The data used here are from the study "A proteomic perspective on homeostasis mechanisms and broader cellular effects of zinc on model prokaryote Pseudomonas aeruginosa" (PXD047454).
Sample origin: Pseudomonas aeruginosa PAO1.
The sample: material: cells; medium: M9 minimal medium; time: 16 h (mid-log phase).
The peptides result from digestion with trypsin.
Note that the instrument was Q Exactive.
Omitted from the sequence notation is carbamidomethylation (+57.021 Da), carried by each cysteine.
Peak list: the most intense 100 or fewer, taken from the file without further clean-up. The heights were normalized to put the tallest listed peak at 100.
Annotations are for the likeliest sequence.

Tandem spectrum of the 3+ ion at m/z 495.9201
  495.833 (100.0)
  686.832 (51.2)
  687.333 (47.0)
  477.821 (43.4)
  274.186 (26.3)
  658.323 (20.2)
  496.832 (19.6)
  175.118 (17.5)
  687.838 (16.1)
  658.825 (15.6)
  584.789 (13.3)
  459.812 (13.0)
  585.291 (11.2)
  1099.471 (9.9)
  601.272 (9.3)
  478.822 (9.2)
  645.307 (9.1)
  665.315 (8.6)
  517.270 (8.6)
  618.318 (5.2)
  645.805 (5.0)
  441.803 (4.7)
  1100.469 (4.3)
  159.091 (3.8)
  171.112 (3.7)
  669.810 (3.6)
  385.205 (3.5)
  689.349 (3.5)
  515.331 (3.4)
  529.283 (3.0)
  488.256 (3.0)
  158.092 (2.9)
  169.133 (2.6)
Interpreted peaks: none made
Peptide: unassigned